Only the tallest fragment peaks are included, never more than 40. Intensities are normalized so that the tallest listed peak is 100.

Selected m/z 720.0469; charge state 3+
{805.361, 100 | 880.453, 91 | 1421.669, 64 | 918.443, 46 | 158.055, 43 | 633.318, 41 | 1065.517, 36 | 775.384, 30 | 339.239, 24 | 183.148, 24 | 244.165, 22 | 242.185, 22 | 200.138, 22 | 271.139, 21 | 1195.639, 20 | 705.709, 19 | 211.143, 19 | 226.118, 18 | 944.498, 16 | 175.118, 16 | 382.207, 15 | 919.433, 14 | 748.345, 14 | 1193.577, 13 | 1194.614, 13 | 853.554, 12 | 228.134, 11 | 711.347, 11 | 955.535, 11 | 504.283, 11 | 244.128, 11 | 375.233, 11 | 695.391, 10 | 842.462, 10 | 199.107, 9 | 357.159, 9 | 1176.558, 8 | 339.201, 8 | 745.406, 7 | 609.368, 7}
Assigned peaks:
  158.055 b1
  175.118 y1
  183.148 int. PI-CO
  211.143 int. PI
  242.185 int. LK
  244.128 y4-NH3^2
  271.139 b2
  339.239 int. LKP
  357.159 int. PMQ
  375.233 y3
  382.207 b3-NH3
  609.368 b5
  633.318 y5
  695.391 int. PIKPMQ
  748.345 y6
  775.384 y13^2
  805.361 y7
  880.453 y15^2
  918.443 y8
  944.498 y16^2
  1065.517 y9
  1176.558 y10-NH3
  1193.577 y10
  1421.669 y12
Candidates:
- (carb)-NLKPIKPMQFLGDEETVR	99%
Modified residues: carbamylation on the N-terminus | Elemental formula: C95H156N26O29S | Share of listed intensity explained: 76% | Bond coverage: 13 of 17 | Measured neutral mass: 2157.119 Da | Residues whose order the peaks leave open: P4-I5, P7-M8, T16-V17

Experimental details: The biological source of the sample is Homo sapiens. Sample conditions: material: glioblastoma cell line cells. Fragmentation by HCD.